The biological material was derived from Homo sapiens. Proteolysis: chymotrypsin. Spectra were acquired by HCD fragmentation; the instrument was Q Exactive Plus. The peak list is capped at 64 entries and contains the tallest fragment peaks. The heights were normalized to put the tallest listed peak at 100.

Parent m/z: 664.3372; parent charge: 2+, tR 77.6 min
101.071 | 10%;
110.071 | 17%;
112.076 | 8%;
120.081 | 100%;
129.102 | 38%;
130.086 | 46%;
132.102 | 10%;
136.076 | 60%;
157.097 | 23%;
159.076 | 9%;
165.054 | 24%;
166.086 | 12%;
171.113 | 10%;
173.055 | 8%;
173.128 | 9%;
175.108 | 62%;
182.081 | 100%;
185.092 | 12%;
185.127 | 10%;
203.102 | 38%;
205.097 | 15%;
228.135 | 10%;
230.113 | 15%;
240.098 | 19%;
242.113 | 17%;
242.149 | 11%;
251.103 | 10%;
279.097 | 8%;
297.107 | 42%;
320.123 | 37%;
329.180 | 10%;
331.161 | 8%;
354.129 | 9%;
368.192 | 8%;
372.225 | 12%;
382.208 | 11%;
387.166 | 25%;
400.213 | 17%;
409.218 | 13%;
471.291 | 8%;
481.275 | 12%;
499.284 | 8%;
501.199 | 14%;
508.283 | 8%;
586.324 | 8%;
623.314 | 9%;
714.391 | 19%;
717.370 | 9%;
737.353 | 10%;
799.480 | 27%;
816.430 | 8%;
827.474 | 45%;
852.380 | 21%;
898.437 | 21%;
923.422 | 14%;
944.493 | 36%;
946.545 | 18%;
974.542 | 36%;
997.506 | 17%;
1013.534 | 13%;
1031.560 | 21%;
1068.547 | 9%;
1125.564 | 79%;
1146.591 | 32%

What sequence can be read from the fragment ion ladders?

Precursor m/z = 664.3372, charge = 2+, neutral mass = 1326.660 Da.

For the y series, read from the C-terminus and start from water plus a proton (19.018):
y1 182.081: +163.063 = Y
y2 297.107: +115.026 = D
y3 354.129: +57.022 = G
y4 501.199: +147.070 = F
y(n) 898.437: +397.238 = a gap, left open
y(n) 997.506: +99.069 = V
y(n) 1068.547: +71.041 = A
y(n) 1125.564: +57.017 = G
Remainder from the last y ion to MH+: 202.10 = possibly T + T

b-ion ladder, read starting at the N-terminus, from a single proton (1.007):
b2 203.102: +202.095 = possibly A + M, or T + T (order not shown)
b(n) 331.161: +128.059 = possibly Q, or A + G (order not shown)
b(n) 586.324: +255.163 = possibly R + V (order not shown)
b(n) 714.391: +128.067 = Q
b(n) 827.474: +113.083 = L/I
b(n) 974.542: +147.068 = F
b(n) 1031.560: +57.018 = G
b(n) 1146.591: +115.031 = D
Step from the final b ion to the whole peptide (MH+ - H2O): 163.07 = Y

Across the two ladders, b 586.324 to the complement of y 898.437: 156.09 = R

Sequence with mass gaps: [202.095]GAVRQLFGDY. Any L could be I.

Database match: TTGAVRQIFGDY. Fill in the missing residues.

- TT: calculated 202.095, observed 202.095
The whole peptide comes to 1326.657 Da, against 1326.660 measured.

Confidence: 99%
Peak labels: imm(Q) = 101.071, imm(F) = 120.081, imm(Y) = 136.076, internal TG = 159.076, internal AV = 171.113, internal GD = 173.055, a2 = 175.108, y1 = 182.081, b2-H2O = 185.092, b2 = 203.102, internal FG = 205.097, internal GAV = 228.135, internal TGA = 230.113, b3-H2O = 242.113, internal QI = 242.149, y2-H2O = 279.097, y2 = 297.107, internal FGD = 320.123, internal TGAV = 329.180, b4 = 331.161, y3 = 354.129, y4 = 501.199, b6 = 586.324, b7 = 714.391, a8 = 799.480, b8 = 827.474, y7 = 898.437, a9 = 946.545, b9 = 974.542, y8 = 997.506, b10 = 1031.560, y9 = 1068.547, y10 = 1125.564, b11 = 1146.591